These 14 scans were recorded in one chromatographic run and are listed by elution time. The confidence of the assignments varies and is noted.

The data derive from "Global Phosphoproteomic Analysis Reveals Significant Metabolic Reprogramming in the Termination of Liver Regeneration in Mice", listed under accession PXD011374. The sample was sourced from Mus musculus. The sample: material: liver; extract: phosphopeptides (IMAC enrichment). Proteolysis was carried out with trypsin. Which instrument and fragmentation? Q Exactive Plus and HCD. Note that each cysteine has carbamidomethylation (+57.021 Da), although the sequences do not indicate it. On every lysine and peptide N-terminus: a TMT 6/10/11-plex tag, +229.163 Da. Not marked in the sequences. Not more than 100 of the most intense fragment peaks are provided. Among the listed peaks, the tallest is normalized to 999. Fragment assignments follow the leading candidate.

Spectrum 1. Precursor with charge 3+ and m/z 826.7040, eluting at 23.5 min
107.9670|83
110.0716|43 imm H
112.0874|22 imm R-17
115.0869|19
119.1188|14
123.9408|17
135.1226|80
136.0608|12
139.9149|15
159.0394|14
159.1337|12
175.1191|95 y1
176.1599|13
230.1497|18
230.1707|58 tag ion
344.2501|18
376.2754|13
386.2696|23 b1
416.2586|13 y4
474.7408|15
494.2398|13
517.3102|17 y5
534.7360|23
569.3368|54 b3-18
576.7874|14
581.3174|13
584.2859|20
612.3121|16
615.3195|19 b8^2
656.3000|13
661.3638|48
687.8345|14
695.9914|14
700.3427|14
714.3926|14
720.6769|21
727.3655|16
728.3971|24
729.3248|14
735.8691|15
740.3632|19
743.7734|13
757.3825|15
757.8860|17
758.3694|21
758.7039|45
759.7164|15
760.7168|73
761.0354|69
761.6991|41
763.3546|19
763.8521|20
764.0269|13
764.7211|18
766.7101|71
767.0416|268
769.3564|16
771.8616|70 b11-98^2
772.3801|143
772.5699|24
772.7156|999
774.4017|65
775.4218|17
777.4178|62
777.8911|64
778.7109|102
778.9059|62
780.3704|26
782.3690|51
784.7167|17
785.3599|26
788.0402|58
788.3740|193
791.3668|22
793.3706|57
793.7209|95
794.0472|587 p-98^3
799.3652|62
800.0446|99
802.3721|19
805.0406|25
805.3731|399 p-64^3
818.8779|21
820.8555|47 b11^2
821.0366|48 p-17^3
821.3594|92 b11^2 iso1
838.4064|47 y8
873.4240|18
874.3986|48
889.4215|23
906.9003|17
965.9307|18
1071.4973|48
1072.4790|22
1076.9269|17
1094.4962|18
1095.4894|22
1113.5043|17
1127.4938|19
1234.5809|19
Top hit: RNSYRGHES(+79.97)EDSM(+15.99)STLAGR
How sure: 85%

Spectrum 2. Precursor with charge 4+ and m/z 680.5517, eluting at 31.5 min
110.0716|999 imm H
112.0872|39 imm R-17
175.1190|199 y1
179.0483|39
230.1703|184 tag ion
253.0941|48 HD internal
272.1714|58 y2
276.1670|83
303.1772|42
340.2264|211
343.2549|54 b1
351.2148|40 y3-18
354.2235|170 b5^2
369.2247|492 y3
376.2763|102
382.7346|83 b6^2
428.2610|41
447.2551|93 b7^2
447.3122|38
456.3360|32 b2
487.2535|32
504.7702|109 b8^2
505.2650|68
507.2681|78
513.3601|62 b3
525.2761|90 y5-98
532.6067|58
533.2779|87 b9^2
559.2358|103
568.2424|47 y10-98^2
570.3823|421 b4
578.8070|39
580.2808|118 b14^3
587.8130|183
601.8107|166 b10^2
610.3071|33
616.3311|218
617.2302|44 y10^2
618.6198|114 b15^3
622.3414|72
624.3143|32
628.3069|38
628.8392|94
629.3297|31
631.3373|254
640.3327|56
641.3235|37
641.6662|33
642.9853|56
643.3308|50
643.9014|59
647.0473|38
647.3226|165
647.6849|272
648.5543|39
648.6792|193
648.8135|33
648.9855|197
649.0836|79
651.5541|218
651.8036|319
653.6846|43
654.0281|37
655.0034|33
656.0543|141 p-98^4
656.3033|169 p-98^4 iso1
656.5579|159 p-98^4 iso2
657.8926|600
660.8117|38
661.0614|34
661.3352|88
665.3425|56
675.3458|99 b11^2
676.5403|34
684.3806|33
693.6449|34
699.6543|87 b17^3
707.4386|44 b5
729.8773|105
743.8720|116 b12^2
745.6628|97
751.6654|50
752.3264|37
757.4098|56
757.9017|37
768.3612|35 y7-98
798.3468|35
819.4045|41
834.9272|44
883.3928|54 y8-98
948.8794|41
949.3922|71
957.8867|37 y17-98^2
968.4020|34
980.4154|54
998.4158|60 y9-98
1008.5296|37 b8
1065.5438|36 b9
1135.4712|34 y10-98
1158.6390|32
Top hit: LLGGHGEDGHFHHDDQDSS(+79.97)PPR
How sure: 85%
Close rivals: LLGGHGEDGHFHHDDQDS(+79.97)SPPR (prob. 15%)

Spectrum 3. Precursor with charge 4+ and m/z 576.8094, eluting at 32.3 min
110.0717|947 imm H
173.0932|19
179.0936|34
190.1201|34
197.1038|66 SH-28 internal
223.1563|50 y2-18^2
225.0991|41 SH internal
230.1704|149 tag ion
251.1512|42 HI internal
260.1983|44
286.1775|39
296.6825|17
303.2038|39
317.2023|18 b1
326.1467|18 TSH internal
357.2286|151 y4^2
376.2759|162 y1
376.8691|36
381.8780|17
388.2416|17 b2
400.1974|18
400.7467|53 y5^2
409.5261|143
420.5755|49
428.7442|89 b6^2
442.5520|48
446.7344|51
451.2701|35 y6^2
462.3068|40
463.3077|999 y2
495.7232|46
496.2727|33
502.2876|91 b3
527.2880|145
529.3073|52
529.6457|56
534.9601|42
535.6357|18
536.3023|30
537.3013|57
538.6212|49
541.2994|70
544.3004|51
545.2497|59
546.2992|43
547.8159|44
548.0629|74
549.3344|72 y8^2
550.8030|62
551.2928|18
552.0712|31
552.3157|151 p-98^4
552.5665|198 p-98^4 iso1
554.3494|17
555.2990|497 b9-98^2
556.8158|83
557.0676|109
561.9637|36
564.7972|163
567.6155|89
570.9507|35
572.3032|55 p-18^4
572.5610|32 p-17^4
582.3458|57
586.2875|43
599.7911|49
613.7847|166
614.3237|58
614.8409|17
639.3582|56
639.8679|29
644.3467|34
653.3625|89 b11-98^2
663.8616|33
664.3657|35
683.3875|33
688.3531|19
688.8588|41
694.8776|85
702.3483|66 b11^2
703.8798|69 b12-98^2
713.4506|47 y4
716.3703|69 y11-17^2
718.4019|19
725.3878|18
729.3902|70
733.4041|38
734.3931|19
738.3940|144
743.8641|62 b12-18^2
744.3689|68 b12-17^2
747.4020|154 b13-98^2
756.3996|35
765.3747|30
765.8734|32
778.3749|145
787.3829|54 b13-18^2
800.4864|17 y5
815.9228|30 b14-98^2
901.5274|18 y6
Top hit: SANPTRPSS(+79.97)PVTSHISK
How sure: 85%
Close rivals: SANPTRPS(+79.97)SPVTSHISK (prob. 10%)

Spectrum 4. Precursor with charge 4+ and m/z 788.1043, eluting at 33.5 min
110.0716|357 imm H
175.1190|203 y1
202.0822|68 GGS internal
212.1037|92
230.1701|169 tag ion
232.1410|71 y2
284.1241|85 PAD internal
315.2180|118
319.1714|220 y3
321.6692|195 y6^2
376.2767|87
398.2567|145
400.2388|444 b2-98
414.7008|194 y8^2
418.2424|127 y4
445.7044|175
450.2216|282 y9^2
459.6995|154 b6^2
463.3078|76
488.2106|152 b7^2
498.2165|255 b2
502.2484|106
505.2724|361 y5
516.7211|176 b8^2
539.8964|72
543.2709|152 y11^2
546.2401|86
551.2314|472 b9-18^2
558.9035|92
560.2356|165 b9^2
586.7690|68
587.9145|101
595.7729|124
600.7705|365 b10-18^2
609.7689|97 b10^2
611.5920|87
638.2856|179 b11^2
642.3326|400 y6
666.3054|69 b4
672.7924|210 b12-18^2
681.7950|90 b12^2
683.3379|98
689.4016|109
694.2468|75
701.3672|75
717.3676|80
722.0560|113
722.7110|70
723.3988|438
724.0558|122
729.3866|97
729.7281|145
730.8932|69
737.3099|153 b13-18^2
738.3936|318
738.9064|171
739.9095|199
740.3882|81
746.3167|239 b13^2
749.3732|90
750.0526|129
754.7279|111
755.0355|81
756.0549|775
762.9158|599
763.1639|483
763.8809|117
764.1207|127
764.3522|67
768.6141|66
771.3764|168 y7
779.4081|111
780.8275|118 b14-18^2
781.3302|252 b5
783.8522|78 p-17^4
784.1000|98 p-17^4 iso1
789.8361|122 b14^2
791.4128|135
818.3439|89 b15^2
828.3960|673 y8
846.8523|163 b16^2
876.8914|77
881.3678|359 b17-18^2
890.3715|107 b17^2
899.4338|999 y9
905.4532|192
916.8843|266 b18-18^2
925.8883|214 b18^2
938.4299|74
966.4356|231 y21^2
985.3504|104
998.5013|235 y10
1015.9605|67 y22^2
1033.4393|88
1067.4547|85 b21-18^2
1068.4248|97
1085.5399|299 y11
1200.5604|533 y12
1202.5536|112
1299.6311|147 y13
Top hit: TS(+79.97)PADHGGSVGSESGGSAVDSVAGEHSVSGR
How sure: 65%
Close rivals: T(+79.97)SPADHGGSVGSESGGSAVDSVAGEHSVSGR (prob. 35%)

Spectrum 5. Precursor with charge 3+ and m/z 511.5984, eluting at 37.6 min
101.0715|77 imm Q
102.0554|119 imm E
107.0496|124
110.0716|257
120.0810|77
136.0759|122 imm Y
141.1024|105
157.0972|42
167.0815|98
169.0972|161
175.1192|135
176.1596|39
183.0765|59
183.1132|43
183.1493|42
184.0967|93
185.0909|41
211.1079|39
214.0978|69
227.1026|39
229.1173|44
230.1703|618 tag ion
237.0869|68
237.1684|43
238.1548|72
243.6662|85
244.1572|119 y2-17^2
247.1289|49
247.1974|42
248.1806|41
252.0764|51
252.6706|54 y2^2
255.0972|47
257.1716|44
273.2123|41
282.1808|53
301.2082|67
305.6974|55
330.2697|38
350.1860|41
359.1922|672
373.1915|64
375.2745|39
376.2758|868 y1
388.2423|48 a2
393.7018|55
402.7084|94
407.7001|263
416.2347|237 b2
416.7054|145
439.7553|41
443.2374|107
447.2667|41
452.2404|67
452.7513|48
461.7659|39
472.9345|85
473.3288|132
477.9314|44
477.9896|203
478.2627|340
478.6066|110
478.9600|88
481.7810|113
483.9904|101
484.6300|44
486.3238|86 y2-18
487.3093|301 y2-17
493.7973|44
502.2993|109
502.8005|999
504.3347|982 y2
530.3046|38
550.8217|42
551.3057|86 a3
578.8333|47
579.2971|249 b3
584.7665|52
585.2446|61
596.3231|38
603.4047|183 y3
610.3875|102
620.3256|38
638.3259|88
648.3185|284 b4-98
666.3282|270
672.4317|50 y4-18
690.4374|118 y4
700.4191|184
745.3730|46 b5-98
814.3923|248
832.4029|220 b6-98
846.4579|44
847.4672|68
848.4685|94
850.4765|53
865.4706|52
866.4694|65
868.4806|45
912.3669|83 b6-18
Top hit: GEYS(+79.97)PSVQK
How sure: 90%
Close rivals: GEYSPS(+79.97)VQK (prob. 5%)

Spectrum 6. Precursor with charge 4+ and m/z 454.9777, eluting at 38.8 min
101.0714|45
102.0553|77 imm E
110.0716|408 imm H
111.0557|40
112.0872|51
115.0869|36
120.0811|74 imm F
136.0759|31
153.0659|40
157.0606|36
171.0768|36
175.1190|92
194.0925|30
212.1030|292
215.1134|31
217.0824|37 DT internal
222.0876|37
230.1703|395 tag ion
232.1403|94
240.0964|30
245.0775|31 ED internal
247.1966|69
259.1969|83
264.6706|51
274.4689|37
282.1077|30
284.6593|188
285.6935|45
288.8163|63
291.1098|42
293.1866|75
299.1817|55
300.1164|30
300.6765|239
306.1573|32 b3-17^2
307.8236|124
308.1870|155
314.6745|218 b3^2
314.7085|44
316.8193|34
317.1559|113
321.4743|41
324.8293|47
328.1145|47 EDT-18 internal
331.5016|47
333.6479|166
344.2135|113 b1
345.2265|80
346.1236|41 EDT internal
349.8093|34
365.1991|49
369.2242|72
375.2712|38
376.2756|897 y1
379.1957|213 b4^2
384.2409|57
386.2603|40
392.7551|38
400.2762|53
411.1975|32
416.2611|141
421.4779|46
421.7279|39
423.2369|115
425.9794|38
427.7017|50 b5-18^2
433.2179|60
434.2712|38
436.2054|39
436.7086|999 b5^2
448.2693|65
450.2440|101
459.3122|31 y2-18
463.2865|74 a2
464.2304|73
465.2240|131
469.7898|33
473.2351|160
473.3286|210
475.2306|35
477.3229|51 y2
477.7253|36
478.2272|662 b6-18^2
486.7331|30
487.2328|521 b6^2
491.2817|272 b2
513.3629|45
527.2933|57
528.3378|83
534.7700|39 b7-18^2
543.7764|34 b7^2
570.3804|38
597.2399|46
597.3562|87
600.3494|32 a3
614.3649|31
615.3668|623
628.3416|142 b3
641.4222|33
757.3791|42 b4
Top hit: NFHEDTLSS(+79.97)TK
How sure: 35%
Close rivals: NFHEDTLS(+79.97)STK (prob. 35%); NFHEDT(+79.97)LSSTK (prob. 30%)

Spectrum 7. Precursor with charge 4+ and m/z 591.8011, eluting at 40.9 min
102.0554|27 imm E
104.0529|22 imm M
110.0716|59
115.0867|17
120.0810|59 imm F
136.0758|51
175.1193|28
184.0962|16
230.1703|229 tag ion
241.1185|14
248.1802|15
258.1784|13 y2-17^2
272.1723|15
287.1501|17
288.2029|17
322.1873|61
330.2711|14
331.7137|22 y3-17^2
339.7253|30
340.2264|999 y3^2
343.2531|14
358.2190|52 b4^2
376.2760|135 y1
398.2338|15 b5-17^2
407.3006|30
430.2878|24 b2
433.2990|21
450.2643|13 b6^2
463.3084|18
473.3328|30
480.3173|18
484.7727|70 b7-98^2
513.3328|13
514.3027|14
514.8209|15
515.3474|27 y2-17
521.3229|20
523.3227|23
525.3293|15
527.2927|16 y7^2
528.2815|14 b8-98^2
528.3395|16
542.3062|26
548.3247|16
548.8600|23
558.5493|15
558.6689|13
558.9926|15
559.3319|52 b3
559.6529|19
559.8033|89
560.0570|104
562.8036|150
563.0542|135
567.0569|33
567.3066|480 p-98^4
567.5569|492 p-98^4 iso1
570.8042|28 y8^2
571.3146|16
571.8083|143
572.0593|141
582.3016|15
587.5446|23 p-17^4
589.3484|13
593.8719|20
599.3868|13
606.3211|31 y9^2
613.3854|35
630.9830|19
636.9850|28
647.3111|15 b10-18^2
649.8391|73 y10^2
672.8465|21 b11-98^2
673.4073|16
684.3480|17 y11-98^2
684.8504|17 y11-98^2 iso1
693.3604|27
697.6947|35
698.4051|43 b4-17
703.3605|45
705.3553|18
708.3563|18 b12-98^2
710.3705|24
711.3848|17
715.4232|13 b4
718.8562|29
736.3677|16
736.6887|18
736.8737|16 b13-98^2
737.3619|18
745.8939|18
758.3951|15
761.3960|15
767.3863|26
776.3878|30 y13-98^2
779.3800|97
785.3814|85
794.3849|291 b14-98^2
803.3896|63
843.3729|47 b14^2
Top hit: SLERPSS(+79.97)SASMAGDFRK
How sure: 80%
Close rivals: SLERPS(+79.97)SSASMAGDFRK (prob. 15%)

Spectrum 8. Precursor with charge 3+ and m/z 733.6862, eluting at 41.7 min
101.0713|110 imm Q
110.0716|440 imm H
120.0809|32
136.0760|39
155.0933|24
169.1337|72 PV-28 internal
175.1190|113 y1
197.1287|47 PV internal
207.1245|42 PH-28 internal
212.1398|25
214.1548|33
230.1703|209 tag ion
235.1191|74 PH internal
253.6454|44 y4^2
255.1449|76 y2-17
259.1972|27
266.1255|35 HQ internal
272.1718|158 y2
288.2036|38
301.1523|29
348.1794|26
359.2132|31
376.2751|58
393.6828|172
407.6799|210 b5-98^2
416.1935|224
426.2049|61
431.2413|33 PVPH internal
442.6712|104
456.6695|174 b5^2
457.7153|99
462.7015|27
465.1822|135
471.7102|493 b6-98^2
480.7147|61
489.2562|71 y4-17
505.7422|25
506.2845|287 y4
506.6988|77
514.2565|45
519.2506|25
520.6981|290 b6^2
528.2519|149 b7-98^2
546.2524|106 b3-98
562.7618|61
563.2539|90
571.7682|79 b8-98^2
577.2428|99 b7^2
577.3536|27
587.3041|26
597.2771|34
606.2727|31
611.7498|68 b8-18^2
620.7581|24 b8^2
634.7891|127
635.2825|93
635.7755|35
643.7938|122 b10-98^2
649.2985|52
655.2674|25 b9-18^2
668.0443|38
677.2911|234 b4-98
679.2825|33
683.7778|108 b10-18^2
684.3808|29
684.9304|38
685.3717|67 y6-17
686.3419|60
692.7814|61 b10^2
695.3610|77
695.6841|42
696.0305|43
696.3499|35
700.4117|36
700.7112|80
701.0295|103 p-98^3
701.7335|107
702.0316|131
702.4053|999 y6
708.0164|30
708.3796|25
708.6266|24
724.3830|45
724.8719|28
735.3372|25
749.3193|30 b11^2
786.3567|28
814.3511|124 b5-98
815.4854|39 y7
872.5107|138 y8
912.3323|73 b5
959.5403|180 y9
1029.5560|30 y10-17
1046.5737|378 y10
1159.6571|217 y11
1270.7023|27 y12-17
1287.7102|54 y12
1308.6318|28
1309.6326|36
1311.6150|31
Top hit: S(+79.97)CSMHQLSSGIPVPHPR
How sure: 85%
Close rivals: SCS(+79.97)MHQLSSGIPVPHPR (prob. 15%)

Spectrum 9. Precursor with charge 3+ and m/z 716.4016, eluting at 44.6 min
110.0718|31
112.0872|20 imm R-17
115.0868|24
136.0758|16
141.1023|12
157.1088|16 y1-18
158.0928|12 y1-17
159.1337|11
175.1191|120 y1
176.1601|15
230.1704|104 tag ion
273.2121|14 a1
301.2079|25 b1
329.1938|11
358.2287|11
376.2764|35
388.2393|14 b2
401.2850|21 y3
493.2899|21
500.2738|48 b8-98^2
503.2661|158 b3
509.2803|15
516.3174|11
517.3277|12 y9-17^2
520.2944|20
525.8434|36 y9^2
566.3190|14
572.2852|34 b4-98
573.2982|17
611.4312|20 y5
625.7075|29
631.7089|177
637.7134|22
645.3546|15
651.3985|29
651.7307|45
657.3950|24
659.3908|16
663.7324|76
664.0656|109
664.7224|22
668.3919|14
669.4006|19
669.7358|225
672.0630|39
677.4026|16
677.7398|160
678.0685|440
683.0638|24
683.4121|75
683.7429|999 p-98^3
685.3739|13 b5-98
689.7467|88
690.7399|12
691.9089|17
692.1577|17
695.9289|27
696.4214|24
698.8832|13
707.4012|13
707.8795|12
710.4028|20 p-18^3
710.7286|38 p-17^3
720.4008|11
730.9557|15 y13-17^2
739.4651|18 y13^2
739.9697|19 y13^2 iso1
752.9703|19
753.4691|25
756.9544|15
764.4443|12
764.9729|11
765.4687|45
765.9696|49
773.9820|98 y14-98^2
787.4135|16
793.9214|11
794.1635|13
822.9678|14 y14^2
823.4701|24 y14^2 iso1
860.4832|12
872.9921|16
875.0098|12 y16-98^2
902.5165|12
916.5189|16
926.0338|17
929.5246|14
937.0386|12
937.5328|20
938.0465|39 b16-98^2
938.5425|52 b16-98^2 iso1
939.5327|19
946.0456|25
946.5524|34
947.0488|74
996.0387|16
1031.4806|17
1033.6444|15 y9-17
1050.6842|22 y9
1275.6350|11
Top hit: ASDS(+79.97)LSARPSVRPLLLR
How sure: 85%
Close rivals: ASDSLS(+79.97)ARPSVRPLLLR (prob. 15%)

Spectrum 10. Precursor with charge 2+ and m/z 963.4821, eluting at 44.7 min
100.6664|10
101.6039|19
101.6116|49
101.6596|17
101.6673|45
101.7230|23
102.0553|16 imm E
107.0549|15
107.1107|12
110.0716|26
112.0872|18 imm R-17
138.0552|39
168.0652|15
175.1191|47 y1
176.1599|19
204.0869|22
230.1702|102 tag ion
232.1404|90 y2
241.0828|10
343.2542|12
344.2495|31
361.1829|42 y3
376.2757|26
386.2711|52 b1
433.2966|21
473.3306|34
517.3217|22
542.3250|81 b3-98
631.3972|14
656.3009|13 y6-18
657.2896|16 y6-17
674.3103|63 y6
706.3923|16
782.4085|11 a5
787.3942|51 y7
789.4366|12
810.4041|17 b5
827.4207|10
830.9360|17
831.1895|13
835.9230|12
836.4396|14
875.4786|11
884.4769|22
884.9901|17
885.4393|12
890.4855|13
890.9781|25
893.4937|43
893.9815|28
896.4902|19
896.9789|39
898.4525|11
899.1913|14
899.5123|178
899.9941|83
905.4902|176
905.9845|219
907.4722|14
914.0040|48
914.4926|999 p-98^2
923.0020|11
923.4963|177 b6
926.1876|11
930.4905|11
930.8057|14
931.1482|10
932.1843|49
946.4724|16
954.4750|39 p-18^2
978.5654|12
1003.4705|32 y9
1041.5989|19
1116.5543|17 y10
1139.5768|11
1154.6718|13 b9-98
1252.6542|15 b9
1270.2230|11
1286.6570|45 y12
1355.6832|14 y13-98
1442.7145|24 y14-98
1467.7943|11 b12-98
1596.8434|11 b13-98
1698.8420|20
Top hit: RSS(+79.97)GLISELPSEEGR
How sure: 85%
Close rivals: RS(+79.97)SGLISELPSEEGR (prob. 10%)

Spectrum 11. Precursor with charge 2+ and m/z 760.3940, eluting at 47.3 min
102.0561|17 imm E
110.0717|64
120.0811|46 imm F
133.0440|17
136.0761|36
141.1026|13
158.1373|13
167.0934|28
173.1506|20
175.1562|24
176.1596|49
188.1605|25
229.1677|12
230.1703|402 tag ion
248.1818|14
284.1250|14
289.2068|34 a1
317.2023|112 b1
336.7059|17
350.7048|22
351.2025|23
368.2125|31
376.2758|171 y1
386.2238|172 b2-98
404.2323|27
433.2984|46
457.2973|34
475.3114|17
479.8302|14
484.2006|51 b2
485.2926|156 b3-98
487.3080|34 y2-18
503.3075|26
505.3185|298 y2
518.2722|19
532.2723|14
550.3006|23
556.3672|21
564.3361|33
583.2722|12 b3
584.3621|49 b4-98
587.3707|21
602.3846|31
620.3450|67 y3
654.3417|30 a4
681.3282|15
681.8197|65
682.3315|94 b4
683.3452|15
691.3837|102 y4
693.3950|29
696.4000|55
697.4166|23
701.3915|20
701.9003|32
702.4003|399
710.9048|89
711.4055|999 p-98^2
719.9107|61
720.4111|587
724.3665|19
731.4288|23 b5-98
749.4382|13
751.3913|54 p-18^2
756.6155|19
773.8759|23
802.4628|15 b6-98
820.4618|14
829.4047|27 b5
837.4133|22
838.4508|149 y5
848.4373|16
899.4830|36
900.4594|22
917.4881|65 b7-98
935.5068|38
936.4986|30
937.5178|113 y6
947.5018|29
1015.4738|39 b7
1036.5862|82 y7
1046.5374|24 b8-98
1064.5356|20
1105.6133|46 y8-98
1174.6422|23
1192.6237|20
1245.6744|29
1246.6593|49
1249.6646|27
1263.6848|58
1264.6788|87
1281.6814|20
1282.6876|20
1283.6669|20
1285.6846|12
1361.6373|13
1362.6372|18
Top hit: SS(+79.97)VVFADEK
How sure: 99%

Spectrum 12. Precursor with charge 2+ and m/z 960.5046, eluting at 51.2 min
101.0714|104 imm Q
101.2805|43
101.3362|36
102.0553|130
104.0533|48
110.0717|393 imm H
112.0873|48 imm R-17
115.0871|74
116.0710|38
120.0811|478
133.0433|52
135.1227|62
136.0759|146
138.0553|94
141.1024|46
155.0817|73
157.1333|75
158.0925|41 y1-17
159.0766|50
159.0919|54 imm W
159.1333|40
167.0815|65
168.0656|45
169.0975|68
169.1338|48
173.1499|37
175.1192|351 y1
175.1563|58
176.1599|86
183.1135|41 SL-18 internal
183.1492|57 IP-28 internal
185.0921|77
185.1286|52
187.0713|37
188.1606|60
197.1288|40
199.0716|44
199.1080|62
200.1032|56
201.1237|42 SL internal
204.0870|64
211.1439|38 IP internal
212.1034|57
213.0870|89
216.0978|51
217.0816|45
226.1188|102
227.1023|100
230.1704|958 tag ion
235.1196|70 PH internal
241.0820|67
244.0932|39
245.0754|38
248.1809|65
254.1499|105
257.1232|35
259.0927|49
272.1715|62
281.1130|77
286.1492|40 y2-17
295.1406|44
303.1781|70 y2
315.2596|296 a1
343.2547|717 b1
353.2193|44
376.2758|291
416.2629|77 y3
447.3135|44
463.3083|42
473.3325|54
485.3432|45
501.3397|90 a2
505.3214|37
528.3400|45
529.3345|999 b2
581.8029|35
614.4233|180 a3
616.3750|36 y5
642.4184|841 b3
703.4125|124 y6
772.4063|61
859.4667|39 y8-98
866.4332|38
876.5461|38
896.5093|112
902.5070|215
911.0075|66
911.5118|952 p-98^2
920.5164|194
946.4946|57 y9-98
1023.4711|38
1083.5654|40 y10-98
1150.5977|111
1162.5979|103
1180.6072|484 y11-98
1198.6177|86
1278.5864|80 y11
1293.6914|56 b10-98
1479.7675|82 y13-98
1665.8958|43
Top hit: IWIPHSSS(+79.97)SSLLQR
How sure: 45%
Close rivals: IWIPHSS(+79.97)SSSLLQR (prob. 30%); IWIPHS(+79.97)SSSSLLQR (prob. 25%)

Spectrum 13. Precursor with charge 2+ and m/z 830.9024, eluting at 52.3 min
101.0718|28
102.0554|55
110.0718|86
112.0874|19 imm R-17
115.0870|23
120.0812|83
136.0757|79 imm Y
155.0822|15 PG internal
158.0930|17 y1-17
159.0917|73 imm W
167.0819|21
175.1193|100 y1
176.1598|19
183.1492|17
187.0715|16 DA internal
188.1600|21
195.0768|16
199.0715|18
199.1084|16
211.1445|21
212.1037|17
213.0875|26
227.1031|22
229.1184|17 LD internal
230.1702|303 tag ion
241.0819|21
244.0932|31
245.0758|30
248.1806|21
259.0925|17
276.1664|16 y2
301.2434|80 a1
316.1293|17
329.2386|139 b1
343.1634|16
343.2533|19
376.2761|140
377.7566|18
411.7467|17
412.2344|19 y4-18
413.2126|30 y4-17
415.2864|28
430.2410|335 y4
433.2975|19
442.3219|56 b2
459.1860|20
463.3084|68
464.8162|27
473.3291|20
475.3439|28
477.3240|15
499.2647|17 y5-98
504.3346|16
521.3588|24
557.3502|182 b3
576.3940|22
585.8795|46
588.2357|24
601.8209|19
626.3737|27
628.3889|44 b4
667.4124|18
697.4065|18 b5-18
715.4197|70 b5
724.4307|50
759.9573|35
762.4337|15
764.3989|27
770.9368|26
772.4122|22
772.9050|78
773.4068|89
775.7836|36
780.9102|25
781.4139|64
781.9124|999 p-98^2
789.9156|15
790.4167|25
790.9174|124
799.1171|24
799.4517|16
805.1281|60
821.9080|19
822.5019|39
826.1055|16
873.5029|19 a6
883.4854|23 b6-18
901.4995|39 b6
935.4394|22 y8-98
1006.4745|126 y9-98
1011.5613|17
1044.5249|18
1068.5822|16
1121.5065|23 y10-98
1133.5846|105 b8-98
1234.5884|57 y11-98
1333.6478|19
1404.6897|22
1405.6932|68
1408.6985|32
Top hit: VLDASWYS(+79.97)PGTR
How sure: 99%

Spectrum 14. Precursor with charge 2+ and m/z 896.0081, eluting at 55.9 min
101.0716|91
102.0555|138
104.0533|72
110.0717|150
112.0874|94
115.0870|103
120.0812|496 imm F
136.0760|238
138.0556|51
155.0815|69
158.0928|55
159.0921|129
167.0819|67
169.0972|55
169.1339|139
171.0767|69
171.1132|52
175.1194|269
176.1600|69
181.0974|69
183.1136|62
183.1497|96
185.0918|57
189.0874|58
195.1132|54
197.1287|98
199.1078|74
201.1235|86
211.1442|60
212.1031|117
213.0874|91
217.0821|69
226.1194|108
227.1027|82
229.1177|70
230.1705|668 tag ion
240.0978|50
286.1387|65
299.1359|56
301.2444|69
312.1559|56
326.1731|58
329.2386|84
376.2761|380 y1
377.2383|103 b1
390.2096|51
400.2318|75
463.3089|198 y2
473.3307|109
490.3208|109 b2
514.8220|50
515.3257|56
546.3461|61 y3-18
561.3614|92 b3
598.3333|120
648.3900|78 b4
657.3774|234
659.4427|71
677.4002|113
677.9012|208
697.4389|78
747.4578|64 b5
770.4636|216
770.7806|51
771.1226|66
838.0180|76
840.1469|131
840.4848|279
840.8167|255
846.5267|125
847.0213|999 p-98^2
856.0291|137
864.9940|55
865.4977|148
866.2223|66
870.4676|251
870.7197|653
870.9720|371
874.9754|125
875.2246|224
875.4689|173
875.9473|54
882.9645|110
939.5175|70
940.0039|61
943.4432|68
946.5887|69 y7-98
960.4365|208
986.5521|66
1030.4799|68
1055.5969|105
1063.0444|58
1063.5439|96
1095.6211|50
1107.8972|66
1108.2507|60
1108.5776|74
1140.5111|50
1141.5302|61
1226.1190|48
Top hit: FLASVS(+79.97)TVLTSK
How sure: 35%
Close rivals: FLASVSTVLT(+79.97)SK (prob. 35%); FLASVST(+79.97)VLTSK (prob. 15%); FIASVST(+79.97)VLTSK (prob. 15%)